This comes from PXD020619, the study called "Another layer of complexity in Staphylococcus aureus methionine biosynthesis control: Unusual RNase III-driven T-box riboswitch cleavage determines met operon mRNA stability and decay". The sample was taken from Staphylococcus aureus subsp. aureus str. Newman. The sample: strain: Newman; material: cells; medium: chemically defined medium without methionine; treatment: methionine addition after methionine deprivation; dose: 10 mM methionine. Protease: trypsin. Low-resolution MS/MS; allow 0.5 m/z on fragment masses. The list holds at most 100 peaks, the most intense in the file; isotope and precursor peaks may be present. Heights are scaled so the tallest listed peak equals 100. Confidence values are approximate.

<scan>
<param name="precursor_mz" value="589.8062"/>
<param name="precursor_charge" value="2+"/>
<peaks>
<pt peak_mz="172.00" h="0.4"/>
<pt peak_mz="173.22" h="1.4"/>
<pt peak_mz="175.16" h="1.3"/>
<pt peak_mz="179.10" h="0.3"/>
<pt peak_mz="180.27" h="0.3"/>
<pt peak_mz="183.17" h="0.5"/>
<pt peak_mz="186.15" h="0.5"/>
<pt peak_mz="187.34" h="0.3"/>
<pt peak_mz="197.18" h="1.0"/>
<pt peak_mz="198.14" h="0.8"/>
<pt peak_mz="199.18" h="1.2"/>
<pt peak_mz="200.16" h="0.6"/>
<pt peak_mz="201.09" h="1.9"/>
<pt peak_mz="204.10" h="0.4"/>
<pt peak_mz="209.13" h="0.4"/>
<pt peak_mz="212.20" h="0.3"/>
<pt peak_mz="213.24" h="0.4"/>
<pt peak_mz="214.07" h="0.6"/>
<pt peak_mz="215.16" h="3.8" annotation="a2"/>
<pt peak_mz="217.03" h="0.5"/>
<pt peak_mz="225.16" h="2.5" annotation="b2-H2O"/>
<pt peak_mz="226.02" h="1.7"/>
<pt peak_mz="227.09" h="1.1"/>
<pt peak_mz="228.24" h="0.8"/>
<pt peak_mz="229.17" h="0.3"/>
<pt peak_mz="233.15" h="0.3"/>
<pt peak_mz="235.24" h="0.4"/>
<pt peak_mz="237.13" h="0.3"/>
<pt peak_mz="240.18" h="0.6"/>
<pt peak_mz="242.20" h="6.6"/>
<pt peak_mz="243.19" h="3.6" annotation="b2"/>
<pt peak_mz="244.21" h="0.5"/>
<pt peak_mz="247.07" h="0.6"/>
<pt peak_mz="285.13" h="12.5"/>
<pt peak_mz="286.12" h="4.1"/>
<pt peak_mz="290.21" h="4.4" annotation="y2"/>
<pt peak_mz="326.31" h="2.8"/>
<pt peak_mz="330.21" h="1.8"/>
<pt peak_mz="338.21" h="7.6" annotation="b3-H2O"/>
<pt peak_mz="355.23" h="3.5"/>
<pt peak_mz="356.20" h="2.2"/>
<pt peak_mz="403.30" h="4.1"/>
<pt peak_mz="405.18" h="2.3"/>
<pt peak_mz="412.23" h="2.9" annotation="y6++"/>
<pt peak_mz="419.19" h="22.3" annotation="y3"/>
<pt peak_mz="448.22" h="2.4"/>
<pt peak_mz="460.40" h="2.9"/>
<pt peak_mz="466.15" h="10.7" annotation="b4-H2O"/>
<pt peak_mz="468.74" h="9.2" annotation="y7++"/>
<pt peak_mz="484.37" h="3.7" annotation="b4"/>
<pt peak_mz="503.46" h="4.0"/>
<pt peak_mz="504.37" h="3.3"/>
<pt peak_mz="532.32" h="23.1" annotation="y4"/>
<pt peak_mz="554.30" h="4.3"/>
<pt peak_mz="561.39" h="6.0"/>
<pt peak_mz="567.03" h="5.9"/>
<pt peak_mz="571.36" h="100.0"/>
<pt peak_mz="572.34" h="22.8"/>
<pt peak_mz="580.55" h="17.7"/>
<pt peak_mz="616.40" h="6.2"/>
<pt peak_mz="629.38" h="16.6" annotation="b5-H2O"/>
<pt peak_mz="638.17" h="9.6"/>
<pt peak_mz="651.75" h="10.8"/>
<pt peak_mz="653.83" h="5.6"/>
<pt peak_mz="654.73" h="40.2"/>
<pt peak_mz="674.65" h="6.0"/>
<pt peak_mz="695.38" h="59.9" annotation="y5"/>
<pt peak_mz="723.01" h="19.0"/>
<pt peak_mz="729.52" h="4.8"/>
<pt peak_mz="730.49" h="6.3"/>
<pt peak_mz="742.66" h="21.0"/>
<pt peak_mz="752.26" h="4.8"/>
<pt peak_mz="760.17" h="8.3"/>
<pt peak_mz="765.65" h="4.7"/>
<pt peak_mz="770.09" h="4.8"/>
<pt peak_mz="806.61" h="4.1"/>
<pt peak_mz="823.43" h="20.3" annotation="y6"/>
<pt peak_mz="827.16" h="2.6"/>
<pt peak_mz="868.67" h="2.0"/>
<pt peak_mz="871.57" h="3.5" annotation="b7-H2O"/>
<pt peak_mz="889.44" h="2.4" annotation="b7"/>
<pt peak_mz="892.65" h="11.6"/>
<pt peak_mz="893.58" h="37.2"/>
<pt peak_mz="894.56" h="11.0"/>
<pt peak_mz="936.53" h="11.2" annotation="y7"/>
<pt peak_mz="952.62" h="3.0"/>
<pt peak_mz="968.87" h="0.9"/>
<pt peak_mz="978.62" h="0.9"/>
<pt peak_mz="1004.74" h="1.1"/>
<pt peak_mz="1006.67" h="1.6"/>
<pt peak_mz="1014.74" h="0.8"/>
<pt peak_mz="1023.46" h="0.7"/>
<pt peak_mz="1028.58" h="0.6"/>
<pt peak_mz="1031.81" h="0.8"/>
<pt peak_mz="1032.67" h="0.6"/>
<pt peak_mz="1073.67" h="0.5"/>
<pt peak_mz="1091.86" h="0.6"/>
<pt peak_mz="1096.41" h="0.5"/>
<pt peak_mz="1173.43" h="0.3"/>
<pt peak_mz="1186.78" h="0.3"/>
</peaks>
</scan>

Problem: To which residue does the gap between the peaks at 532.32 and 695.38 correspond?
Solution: Subtraction gives 163.06, which matches the residue mass of tyrosine (Y) (163.06).

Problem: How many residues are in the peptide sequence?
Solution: Residues: 9.

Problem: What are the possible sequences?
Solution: ELLQYIEDR (near certain)

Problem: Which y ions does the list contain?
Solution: y2, y3, y4, y5, y6 and y7.

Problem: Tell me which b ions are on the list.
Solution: b2, b4 and b7.

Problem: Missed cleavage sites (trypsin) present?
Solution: No site was missed.

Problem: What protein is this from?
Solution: Site-specific recombinase (NWMN_0592, A0A0H3K6K3), residues 84 to 92.